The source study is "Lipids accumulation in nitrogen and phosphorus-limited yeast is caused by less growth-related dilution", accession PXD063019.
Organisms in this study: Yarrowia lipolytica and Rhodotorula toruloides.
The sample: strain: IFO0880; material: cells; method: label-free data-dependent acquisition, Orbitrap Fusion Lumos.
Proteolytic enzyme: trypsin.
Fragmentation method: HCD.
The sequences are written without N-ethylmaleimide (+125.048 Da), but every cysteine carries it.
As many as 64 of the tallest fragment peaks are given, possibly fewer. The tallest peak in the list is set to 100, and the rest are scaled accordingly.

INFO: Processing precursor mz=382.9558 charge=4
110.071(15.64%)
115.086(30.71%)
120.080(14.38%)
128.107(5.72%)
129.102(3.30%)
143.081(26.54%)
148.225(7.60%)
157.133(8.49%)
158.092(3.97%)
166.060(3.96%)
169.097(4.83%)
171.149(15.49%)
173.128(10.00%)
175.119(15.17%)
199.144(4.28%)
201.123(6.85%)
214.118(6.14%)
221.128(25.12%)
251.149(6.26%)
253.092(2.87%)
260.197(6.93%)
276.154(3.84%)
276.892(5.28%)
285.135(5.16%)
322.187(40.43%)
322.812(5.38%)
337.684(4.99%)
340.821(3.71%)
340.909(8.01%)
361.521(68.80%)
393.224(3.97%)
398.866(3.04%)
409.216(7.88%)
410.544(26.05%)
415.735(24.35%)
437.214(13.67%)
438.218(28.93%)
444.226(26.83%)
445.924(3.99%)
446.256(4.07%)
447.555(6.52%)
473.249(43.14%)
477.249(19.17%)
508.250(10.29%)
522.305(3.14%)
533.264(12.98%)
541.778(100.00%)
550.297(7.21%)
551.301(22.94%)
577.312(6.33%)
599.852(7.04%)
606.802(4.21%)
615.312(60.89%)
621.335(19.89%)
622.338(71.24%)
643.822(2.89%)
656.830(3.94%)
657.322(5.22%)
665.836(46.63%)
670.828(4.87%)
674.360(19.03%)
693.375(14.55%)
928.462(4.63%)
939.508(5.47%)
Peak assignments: 110.071 = Imm-H | 120.080 = Imm-F | 158.092 = y_1-NH3 | 169.097 = int PA | 171.149 = a_2 | 173.128 = int VT-CO | 175.119 = y_1 | 199.144 = b_2 | 201.123 = int VT | 253.092 = int HD | 285.135 = int FH | 322.187 = y_2 | 337.684 = y_6++ | 361.521 = y_9+++ | 409.216 = y_3 | 410.544 = y_10+++ | 415.735 = y_7++ | 444.226 = y_11+++ | 473.249 = y_8++ | 477.249 = y_12+++ | 533.264 = y_9-NH3++ | 541.778 = y_9++ | 577.312 = y_5 | 606.802 = y_10-NH3++ | 615.312 = y_10++ | 656.830 = y_11-H2O++ | 657.322 = y_11-NH3++ | 665.836 = y_11++ | 674.360 = y_6 | 928.462 = y_8-NH3
Match: VVTFHDRPPASFR [0.99]
Share of listed intensity explained: 61% | Observed mass: 1527.794 Da | Residues the ladder does not order: P9-A10
Apparently also in the isolation window: AAAIDFR, 2+, precursor 382.21. Ions: 143.081 = b_2 | 214.118 = b_3 | 437.214 = y_3 | 550.297 = y_4 | 621.335 = y_5